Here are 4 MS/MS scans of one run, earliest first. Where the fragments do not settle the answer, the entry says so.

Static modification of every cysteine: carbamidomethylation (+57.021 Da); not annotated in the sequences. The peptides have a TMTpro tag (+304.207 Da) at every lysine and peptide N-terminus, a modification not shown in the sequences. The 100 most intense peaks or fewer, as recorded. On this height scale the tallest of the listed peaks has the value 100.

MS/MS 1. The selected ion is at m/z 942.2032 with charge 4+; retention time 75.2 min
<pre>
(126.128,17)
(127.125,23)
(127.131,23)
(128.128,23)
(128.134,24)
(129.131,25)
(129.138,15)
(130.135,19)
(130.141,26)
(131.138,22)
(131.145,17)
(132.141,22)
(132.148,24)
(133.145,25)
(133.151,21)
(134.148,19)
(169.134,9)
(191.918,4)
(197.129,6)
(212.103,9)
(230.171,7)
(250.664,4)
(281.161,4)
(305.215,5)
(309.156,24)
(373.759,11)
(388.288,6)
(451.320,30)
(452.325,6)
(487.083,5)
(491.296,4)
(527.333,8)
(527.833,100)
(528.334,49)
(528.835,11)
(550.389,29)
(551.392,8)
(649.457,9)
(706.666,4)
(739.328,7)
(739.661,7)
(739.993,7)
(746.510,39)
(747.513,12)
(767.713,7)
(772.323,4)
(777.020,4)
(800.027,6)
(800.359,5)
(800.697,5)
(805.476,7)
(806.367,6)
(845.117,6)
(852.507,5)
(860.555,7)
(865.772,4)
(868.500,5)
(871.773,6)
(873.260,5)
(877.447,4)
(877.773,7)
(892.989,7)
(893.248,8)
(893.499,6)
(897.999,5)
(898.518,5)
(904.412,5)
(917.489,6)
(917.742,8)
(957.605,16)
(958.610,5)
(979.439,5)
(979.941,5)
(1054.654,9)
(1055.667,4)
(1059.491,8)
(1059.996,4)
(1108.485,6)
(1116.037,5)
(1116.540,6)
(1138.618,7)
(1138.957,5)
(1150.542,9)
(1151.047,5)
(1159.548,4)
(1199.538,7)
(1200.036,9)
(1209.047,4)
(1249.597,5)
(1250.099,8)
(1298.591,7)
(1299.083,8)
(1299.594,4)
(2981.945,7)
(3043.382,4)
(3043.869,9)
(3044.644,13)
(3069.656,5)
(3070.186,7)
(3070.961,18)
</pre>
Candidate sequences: {"QKSNS[+79.9663]QCDS[+79.9663]HDEEISPTPPNPVVK": "35%", "QKS[+79.9663]NSQCDS[+79.9663]HDEEISPTPPNPVVK": "30%", "QKS[+79.9663]NS[+79.9663]QCDSHDEEISPTPPNPVVK": "30%"}
The doubt is over which residue is modified.
Protein's organism: Mus musculus | Measured neutral mass: 3764.784 Da
Interpreted peaks, taking the likeliest candidate:
* 126.128 = reporter ion
* 127.125 = reporter ion
* 127.131 = reporter ion
* 128.128 = reporter ion
* 128.134 = reporter ion
* 129.131 = reporter ion
* 129.138 = reporter ion
* 130.135 = reporter ion
* 130.141 = reporter ion
* 131.138 = reporter ion
* 131.145 = reporter ion
* 132.141 = reporter ion
* 132.148 = reporter ion
* 133.145 = reporter ion
* 133.151 = reporter ion
* 134.148 = reporter ion
* 305.215 = cleaved tag
* 309.156 = internal PPN
* 373.759 = y4^2
* 451.320 = y1
* 452.325 = y1 iso1
* 527.833 = y7^2
* 528.334 = y7^2 iso1
* 528.835 = y7^2 iso2
* 550.389 = y2
* 551.392 = y2 iso1
* 649.457 = y3
* 746.510 = y4
* 747.513 = y4 iso1
* 860.555 = y5
* 957.605 = y6
* 958.610 = y6 iso1
* 979.439 = b11-H3PO4^2
* 979.941 = b11-H3PO4^2 iso1
* 1054.654 = y7
* 1108.485 = b13-H3PO4^2

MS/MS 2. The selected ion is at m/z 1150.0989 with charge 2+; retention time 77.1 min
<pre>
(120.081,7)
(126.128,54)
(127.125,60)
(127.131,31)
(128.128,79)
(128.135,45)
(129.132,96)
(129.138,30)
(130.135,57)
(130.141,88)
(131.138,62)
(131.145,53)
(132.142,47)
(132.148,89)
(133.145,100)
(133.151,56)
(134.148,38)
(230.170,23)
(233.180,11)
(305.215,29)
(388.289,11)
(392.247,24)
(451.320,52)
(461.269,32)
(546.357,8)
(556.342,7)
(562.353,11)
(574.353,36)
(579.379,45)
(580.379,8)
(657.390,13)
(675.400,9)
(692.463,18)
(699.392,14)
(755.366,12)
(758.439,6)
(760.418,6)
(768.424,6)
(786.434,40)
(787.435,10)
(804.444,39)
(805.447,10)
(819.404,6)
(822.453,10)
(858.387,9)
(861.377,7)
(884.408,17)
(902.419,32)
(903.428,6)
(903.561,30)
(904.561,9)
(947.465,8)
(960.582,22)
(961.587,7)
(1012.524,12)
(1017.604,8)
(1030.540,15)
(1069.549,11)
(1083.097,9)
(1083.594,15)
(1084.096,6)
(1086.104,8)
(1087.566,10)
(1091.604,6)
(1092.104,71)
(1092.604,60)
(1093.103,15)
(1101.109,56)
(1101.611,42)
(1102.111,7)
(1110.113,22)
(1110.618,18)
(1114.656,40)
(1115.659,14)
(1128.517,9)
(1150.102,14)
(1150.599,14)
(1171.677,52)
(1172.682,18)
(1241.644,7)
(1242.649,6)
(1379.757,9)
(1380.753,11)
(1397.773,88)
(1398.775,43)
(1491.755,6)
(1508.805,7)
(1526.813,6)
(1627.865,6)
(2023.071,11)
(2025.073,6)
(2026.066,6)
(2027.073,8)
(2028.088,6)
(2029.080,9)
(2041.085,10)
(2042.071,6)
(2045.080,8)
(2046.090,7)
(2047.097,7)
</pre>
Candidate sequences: {"SS[+79.9663]ITEPEGPGGPNIQK": "98%"}
Mass error: +3.4 ppm | Protein's organism: Mus musculus | Measured neutral mass: 2298.183 Da
Interpreted peaks:
* 126.128 = reporter ion
* 127.125 = reporter ion
* 127.131 = reporter ion
* 128.128 = reporter ion
* 128.135 = reporter ion
* 129.132 = reporter ion
* 129.138 = reporter ion
* 130.135 = reporter ion
* 130.141 = reporter ion
* 131.138 = reporter ion
* 131.145 = reporter ion
* 132.142 = reporter ion
* 132.148 = reporter ion
* 133.145 = reporter ion
* 133.151 = reporter ion
* 134.148 = reporter ion
* 305.215 = cleaved tag
* 392.247 = b1
* 451.320 = y1
* 461.269 = b2-H3PO4
* 562.353 = y2-NH3
* 574.353 = b3-H3PO4
* 579.379 = y2
* 580.379 = y2 iso1
* 675.400 = b4-H3PO4
* 692.463 = y3
* 699.392 = y11^2
* 755.366 = b4-H2O
* 804.444 = b5-H3PO4
* 805.447 = b5-H3PO4 iso1
* 884.408 = b5-H2O
* 902.419 = b5
* 903.428 = b5 iso1
* 903.561 = y5
* 904.561 = y5 iso1
* 960.582 = y6
* 961.587 = y6 iso1
* 1017.604 = y7
* 1030.540 = b7-H3PO4
* 1087.566 = b8-H3PO4
* 1101.109 = p-H3PO4^2
* 1101.611 = p-H3PO4^2 iso1
* 1102.111 = p-H3PO4^2 iso2
* 1114.656 = y8
* 1115.659 = y8 iso1
* 1128.517 = b7
* 1150.102 = p^2
* 1150.599 = p^2 iso1
* 1171.677 = y9
* 1172.682 = y9 iso1
* 1241.644 = b10-H3PO4
* 1242.649 = b10-H3PO4 iso1
* 1379.757 = y11-H2O
* 1380.753 = y11-NH3
* 1397.773 = y11
* 1398.775 = y11 iso1
* 1508.805 = y12-H2O
* 1526.813 = y12
* 1627.865 = y13

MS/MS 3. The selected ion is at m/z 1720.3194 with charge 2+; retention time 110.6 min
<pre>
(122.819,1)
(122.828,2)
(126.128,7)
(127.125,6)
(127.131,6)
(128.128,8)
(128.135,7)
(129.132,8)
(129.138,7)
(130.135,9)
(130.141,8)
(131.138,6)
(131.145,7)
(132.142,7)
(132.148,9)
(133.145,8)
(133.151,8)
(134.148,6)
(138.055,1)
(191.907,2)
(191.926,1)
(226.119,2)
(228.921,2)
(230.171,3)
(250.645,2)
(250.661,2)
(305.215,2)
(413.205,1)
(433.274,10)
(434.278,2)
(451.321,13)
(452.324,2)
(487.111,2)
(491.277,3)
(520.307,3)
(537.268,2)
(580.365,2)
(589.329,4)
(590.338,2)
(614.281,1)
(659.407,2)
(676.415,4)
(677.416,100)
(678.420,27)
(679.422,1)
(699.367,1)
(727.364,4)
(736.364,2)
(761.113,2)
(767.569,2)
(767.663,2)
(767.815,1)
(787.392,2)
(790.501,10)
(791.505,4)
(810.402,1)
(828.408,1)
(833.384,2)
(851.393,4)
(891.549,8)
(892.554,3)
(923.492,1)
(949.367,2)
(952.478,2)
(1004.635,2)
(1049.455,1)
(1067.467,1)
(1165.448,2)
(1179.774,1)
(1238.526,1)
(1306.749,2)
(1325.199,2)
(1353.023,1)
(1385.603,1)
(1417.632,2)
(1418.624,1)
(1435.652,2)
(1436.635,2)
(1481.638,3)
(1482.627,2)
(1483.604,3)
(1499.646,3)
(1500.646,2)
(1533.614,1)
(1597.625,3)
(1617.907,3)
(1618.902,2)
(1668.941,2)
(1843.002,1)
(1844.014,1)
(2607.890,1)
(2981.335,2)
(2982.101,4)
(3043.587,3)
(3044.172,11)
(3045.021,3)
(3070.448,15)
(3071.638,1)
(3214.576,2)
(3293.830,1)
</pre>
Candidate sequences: {"QSS[+79.9663]M[+15.9949]DSEGNFNPQPVDTSNITIPEK": "95%"}
Mass error: +2.8 ppm | Protein's organism: Mus musculus | Measured neutral mass: 3438.624 Da
Interpreted peaks:
* 126.128 = reporter ion
* 127.125 = reporter ion
* 127.131 = reporter ion
* 128.128 = reporter ion
* 128.135 = reporter ion
* 129.132 = reporter ion
* 129.138 = reporter ion
* 130.135 = reporter ion
* 130.141 = reporter ion
* 131.138 = reporter ion
* 131.145 = reporter ion
* 132.142 = reporter ion
* 132.148 = reporter ion
* 133.145 = reporter ion
* 133.151 = reporter ion
* 134.148 = reporter ion
* 226.119 = internal PQ
* 305.215 = cleaved tag
* 413.205 = internal PVDT
* 433.274 = b1
* 434.278 = b1 iso1
* 451.321 = y1
* 452.324 = y1 iso1
* 520.307 = b2
* 537.268 = internal PQPVD
* 580.365 = y2
* 589.329 = b3-H3PO4
* 614.281 = internal PVDTSN
* 659.407 = y3-H2O
* 677.416 = y3
* 678.420 = y3 iso1
* 679.422 = y3 iso2
* 736.364 = b4-H3PO4
* 790.501 = y4
* 791.505 = y4 iso1
* 851.393 = b5-H3PO4
* 891.549 = y5
* 892.554 = y5 iso1
* 949.367 = b5
* 1004.635 = y6
* 1067.467 = b7-H3PO4
* 1165.448 = b7
* 1238.526 = b9-H3PO4
* 1306.749 = y9
* 1385.603 = b10-H3PO4
* 1499.646 = b11-H3PO4
* 1500.646 = b11-H3PO4 iso1
* 1533.614 = b11-CH4SO
* 1597.625 = b11
* 1617.907 = y12
* 1618.902 = y12 iso1
* 1843.002 = y14
* 1844.014 = y14 iso1

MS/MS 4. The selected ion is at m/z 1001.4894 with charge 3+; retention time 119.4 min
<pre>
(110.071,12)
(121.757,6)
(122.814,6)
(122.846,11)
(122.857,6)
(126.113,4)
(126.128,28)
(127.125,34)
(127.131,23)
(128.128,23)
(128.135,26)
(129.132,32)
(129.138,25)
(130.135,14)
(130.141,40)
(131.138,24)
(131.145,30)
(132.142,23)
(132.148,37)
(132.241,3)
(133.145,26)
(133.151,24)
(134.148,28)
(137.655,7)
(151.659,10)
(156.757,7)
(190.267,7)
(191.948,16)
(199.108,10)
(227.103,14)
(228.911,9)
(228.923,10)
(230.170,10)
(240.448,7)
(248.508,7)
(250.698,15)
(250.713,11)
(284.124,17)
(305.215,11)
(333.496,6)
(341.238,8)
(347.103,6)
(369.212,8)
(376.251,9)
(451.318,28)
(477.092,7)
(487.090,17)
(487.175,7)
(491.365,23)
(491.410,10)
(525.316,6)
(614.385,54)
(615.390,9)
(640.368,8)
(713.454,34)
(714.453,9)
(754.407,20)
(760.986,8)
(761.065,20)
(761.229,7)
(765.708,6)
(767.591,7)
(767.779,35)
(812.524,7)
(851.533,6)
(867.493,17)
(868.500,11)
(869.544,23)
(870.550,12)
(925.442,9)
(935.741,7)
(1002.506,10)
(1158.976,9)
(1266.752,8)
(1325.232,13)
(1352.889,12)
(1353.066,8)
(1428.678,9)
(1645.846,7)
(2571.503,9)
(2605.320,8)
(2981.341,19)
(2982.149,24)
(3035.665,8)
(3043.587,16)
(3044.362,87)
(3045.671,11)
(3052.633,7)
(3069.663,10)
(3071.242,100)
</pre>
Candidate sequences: {"ATYGGLS[+79.9663]SEDENEPEGLGVVYK": "50%", "ATYGGLSS[+79.9663]EDENEPEGLGVVYK": "40%"}
The doubt is over which residue is modified.
Protein's organism: Mus musculus | Measured neutral mass: 3001.446 Da
Interpreted peaks, taking the likeliest candidate:
* 126.128 = reporter ion
* 127.125 = reporter ion
* 127.131 = reporter ion
* 128.128 = reporter ion
* 128.135 = reporter ion
* 129.132 = reporter ion
* 129.138 = reporter ion
* 130.135 = reporter ion
* 130.141 = reporter ion
* 131.138 = reporter ion
* 131.145 = reporter ion
* 132.142 = reporter ion
* 132.148 = reporter ion
* 133.145 = reporter ion
* 133.151 = reporter ion
* 134.148 = reporter ion
* 284.124 = internal PEG
* 305.215 = cleaved tag
* 376.251 = b1
* 451.318 = y1
* 614.385 = y2
* 615.390 = y2 iso1
* 640.368 = b3
* 713.454 = y3
* 714.453 = y3 iso1
* 754.407 = b5
* 812.524 = y4
* 867.493 = b6
* 868.500 = b6 iso1
* 869.544 = y5
* 870.550 = y5 iso1

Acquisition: The analysed material came from Mus musculus. The sample: material: whole brain; time: postnatal day 21; extract: phosphopeptide immunoaffinity enrichment. Proteins were proteolysed with trypsin. Which instrument and fragmentation? Orbitrap Fusion and HCD.